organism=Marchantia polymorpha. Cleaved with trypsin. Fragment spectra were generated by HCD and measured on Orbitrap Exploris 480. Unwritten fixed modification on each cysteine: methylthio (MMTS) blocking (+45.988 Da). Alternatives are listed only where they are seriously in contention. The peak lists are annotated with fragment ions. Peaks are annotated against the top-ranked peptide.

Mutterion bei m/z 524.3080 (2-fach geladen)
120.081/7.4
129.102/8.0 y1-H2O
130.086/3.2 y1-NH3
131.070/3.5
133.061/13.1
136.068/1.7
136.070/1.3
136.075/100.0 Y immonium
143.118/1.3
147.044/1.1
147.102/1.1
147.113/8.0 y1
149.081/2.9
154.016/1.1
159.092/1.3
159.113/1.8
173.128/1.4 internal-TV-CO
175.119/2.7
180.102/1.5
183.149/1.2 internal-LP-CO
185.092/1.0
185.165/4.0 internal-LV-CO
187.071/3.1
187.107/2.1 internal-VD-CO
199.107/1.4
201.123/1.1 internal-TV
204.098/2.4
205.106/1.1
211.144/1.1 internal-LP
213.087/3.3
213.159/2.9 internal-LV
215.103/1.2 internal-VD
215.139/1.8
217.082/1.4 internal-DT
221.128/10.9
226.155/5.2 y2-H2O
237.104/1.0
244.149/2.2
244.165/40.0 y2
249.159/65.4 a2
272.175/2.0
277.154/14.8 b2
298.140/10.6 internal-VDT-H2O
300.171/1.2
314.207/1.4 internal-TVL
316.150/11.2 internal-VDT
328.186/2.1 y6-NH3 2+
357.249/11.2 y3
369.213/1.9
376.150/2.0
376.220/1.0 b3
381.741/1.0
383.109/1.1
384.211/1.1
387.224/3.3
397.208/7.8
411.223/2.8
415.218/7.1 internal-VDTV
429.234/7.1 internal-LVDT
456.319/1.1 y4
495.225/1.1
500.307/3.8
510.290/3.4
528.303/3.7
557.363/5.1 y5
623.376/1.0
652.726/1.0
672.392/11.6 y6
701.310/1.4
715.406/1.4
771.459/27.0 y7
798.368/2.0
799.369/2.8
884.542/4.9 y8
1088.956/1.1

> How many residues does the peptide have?
The peptide is 9 residues long.

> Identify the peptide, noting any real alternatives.
YLVDTVLPK
Estimated confidence: 99%
Other possibilities: none

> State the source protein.
Clu domain-containing protein (Mp_6g08800, A0AAF6BQ08), residues 800 to 808.

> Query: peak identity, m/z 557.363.
Ion: y5. m/z: 557.363. Corresponds to the last 5 residues (TVLPK), charge 1+.

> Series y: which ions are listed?
y1, y2, y3, y4, y5, y6, y7 and y8.

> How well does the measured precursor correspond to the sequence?
Against the calculated m/z of 524.3079, the error is +0.2 ppm.